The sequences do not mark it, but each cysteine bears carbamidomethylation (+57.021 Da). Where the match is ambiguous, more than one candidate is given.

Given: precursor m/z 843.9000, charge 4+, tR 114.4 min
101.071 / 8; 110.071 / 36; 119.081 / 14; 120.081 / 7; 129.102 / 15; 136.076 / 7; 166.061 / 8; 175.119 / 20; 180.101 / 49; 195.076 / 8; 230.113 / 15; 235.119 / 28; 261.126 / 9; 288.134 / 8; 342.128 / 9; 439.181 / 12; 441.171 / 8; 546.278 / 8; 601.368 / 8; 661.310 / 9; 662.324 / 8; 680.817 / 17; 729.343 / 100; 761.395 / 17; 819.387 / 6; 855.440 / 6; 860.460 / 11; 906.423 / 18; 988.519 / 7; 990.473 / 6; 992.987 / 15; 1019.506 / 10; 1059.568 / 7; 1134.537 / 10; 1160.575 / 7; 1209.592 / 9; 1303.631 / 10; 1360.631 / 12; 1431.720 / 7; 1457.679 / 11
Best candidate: (+42.01)-WDLNNFATPMTPGAKTQPPEDISCIAWNR [0.90]
Formula: C149H222N40O46S2; Calculated monoisotopic mass: 3371.5703 Da; Intensity explained: 43%; Cleavages seen: 8 of 28; Observed mass: 3371.571 Da; Order taken from the database: W1-Q17, P19-E20, C24-I25, A26-N28
Fragment matches: Q immonium = 101.071 | F immonium = 120.081 | y1 = 175.119 | int(PED) = 342.128 | int(PPED) = 439.181 | y4 = 546.278 | y11++ = 680.817 | y12++ = 729.343 | y6 = 819.387 | y7 = 906.423 | y8 = 1019.506 | y9 = 1134.537 | y11 = 1360.631 | y12 = 1457.679

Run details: The sample originates from Homo sapiens. Sample details: strain: HUVEC (primary human umbilical vein endothelial cells); material: endothelial cells; treatment: interleukin 1-beta; extract: cytoplasmic fraction; method: Q Exactive, data-dependent acquisition, label-free. Method used for fragmentation: HCD.